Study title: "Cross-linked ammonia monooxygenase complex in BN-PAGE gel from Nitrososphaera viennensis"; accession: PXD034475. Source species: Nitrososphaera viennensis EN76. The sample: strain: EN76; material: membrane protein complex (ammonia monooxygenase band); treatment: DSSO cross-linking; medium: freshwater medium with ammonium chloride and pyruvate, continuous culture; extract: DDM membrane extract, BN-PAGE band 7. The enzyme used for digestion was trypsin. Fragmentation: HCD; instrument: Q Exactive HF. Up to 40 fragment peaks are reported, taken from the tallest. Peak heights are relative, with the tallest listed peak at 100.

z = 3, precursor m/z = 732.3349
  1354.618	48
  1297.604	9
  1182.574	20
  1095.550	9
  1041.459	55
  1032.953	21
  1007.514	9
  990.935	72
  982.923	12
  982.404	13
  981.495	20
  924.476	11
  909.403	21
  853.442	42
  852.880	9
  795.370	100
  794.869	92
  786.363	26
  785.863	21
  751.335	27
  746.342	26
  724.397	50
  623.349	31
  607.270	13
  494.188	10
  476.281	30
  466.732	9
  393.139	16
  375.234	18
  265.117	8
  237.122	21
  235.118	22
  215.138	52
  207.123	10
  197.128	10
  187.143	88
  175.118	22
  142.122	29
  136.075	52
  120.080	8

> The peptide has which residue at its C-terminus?
Arginine, R.

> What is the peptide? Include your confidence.
ITYNDPHGDSNGAETFTSIR [very strong]

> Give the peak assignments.
120.080 is imm(F), 136.075 is imm(Y), 175.118 is y1+, 187.143 is a2+, 197.128 is b2-H2O+, 207.123 is internal PH-CO, 215.138 is b2+, 235.118 is internal PH, 237.122 is internal TY-CO, 265.117 is internal TY, 375.234 is y3+, 393.139 is internal YND, 476.281 is y4+, 494.188 is internal TYND, 607.270 is b5+, 623.349 is y5+, 724.397 is y6+, 746.342 is y14++, 785.863 is y15-H2O++, 786.363 is y15-NH3++, 794.869 is y15++, 795.370 is y15++ 13C, 853.442 is y7+, 909.403 is y17++, 924.476 is y8+, 981.495 is y9+, 990.935 is y18++, 1032.953 is y19-NH3++, 1041.459 is y19++, 1182.574 is y11+, 1297.604 is y12+, 1354.618 is y13+